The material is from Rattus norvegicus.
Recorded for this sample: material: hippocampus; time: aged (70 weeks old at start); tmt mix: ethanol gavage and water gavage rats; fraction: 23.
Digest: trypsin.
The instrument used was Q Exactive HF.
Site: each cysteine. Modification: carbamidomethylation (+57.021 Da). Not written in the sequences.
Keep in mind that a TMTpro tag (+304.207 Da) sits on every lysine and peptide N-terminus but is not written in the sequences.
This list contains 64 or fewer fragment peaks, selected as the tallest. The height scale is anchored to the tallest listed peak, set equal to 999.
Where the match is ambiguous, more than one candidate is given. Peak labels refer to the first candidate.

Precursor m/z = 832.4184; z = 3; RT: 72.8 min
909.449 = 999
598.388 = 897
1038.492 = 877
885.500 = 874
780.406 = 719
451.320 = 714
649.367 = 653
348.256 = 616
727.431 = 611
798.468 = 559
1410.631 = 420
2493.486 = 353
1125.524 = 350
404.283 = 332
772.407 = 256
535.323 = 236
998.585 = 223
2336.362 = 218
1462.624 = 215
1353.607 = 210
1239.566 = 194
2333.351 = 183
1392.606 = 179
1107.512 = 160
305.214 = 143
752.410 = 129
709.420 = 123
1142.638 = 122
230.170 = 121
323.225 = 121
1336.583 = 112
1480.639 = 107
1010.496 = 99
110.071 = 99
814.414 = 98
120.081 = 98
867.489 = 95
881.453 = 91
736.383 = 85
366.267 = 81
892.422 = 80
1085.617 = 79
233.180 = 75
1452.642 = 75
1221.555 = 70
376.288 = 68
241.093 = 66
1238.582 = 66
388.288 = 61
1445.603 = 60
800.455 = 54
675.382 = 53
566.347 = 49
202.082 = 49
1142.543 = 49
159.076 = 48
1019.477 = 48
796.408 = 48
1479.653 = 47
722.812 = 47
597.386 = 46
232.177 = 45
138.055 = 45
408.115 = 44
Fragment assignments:
Imm-F	120.081
internal SA	159.076
internal SN	202.082
whole tag	305.214
a1	376.288
b1	404.283
y1	451.320
b2	535.323
y2	598.388
b3	649.367
y3-H2O	709.420
y3	727.431
a4	752.410
b4	780.406
y4	798.468
y5-H2O	867.489
a5	881.453
y5	885.500
b5-NH3	892.422
b5	909.449
y6	998.585
a6	1010.496
b6	1038.492
y7	1085.617
b7-H2O	1107.512
b7	1125.524
y8	1142.638
b8-H2O	1221.555
b8	1239.566
b9-NH3	1336.583
b9	1353.607
b10	1410.631
b11-H2O	1479.653
b11-NH3	1480.639
Potential peptides:
#1 VMNMEESNNGSLSAEFK, very strong, 99%
Formula: C93[13C]14H173N23[15N]4O36S2 | Theoretical neutral mass: 2494.2329 Da | Error: +0.2 ppm | Order not shown by the fragments: none